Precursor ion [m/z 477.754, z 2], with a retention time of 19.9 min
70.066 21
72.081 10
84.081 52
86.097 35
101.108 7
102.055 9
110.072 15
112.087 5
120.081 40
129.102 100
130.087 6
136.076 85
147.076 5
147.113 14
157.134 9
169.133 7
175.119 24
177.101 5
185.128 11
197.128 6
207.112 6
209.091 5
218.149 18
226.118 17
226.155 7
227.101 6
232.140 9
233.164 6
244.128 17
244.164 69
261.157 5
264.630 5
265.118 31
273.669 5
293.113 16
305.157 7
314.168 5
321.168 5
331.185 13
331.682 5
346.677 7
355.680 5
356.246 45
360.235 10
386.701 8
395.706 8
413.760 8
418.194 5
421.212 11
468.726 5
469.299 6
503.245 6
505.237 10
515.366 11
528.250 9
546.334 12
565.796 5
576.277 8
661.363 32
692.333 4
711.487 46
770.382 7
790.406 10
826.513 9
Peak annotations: 175.119 y1 +R; 528.250 y4 +HES; 264.630 y4(2+); 321.168 y5(2+) +I; 770.382 y6 +E; 421.212 y7(2+) +A; 185.128 b2 +IA; 314.168 b3 +E; 157.134 a2; 86.097 imm L/I; 102.055 imm E; 110.072 imm H; 112.087 imm R-17
ID: IAEIHESR
Estimated probability: 0.90
Modified residues: none
Elemental formula: C40H67N13O14
Calculated monoisotopic mass: 953.4930 Da
Intensity explained: 15%
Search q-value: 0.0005
Source protein: Phosphatidylinositol 3-kinase regulatory subunit beta (PIK3R2, O00459)
Organism: Homo sapiens

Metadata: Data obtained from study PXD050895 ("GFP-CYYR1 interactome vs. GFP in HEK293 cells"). Source organism: Homo sapiens. Experimental condition: strain: HEK293; material: cell lysate; extract: GFP-Trap affinity pull-down. For digestion, trypsin was used. Instrument: Q Exactive HF-X (fragmentation by HCD).